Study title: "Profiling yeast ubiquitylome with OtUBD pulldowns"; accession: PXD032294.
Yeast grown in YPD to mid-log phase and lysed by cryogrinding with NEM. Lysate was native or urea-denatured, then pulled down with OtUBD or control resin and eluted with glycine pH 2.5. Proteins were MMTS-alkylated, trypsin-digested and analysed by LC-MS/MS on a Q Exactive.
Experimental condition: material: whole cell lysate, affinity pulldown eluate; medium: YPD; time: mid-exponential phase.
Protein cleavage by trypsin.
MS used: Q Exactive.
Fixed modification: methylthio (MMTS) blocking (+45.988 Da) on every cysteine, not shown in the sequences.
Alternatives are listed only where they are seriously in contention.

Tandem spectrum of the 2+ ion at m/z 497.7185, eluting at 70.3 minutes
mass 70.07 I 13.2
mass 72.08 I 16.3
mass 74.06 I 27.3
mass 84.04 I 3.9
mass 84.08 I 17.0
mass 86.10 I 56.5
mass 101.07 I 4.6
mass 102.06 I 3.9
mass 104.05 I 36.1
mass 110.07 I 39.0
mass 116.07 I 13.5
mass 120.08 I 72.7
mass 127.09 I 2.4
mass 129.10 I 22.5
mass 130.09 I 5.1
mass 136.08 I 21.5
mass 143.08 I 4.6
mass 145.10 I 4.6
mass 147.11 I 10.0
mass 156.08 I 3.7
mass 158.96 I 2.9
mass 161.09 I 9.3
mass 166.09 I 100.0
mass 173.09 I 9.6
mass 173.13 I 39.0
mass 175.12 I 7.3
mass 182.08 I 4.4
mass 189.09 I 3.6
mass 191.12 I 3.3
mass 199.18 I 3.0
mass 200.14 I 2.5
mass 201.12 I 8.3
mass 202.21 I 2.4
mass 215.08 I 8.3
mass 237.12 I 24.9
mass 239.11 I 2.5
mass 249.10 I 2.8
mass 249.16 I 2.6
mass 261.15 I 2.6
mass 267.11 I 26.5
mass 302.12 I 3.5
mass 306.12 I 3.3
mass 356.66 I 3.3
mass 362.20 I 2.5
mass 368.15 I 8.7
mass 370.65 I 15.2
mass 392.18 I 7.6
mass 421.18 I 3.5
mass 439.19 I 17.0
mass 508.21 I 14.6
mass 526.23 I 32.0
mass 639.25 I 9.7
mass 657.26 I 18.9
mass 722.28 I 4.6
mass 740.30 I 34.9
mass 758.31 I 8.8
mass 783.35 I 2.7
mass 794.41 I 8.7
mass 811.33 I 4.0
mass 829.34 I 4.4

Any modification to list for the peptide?
No.

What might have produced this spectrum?
HETASMTAF [99%]

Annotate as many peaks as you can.
ion	m/z
T immonium	74.06
E-H2O immonium	84.04
E immonium	102.06
M immonium	104.05
H immonium	110.07
F immonium	120.08
internal TA-CO	145.10
y1	166.09
internal TA	173.09
y2	237.12
a2	239.11
b2-H2O	249.10
b2	267.11
b3	368.15
b7-H2O++	370.65
b4-H2O	421.18
b4	439.19
b5-H2O	508.21
b5	526.23
b6-H2O	639.25
b6	657.26
b7-H2O	740.30
b7	758.31
b8-H2O	811.33
b8	829.34

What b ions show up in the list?
b2, b3, b4, b5, b6, b7 and b8.